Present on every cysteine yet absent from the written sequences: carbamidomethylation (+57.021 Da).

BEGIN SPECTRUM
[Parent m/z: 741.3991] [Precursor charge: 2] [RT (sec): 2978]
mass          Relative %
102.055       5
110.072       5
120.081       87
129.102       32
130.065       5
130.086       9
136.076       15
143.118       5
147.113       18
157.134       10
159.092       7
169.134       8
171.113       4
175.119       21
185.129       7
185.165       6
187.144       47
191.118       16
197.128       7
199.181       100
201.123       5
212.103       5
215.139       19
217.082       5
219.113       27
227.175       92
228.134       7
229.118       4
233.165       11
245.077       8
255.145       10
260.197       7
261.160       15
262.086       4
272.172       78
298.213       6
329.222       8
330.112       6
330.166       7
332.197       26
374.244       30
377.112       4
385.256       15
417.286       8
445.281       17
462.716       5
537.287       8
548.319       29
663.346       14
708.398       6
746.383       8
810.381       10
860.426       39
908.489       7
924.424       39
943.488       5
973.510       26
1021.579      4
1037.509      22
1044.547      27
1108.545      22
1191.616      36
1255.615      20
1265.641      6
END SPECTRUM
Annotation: 175.119: y(1) +R | 272.172: y(2) +P | 385.256: y(3) +I | 548.319: y(4) +Y | 663.346: y(5) +D | 810.381: y(6) +M[+15.9949] | 924.424: y(7) +N | 462.716: y(7)²⁺ | 1037.509: y(8) +I | 1108.545: y(9) +A | 1255.615: y(10) +F | 227.175: b(2) +IL | 374.244: b(3) +F | 445.281: b(4) +A | 255.145: y(2)-NH3 | 746.383: y(6)-CH4SO | 860.426: y(7)-CH4SO | 973.510: y(8)-CH4SO | 1044.547: y(9)-CH4SO | 1191.616: y(10)-CH4SO | 199.181: a(2) | 417.286: a(4) | 157.134: int. AI-CO | 185.129: int. AI | 191.118: int. FA-CO | 219.113: int. FA | 228.134: int. IN | 233.165: int. LF-CO | 261.160: int. LF | 262.086: int. NM[+15.9949] | 332.197: int. LFA | 377.112: int. NM[+15.9949]D | 120.081: immonium F | 136.076: immonium Y
Candidates:
* ILFAINM[+15.9949]DYIPR | 99%
Modified residues: oxidation on M7; Chemical formula: C69H108N16O18S; Precursor mass error: +6.0 ppm; Bond coverage: 10 of 11; Species: Coprothermobacter proteolyticus; Precursor neutral mass: 1480.784 Da

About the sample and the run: Experimental condition: organism: SEM1b microbial consortium (Ruminiclostridium thermocellum, Coprothermobacter proteolyticus, Methanothermobacter thermautotrophicus and others); material: cells from culture; medium: spruce cellulose medium; time: 23 h. The proteins were cleaved with trypsin. Precursors were fragmented using HCD; instrument: Q Exactive.